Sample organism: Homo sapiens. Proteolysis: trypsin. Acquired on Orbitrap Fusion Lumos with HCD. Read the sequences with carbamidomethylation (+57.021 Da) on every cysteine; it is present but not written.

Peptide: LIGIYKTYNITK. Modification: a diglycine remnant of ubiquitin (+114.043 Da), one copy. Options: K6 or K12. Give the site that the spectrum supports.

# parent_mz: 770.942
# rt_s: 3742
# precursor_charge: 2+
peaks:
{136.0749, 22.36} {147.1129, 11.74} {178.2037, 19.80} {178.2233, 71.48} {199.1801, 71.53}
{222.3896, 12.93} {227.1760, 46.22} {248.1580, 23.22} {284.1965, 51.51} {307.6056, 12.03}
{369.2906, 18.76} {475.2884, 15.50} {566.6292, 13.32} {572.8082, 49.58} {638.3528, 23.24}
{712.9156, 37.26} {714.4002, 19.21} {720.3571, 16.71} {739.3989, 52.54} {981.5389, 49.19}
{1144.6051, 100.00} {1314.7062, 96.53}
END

y2 at 248.1580, y5 at 638.3528 and y6 at 739.3989 can be matched with the modification on K6, but not with it on K12. The peptide is LIGIYK(gg)TYNITK; the site is K6.

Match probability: 99%
Fragment assignments:
m/z 147.1129: y1
m/z 248.1580: y2
m/z 475.2884: y4
m/z 638.3528: y5
m/z 739.3989: y6
m/z 981.5389: y7
m/z 1144.6051: y8
m/z 572.8082: y8(2+)
m/z 1314.7062: y10
m/z 714.4002: y11(2+)
m/z 227.1760: b2
m/z 284.1965: b3
m/z 199.1801: a2
m/z 136.0749: immonium Y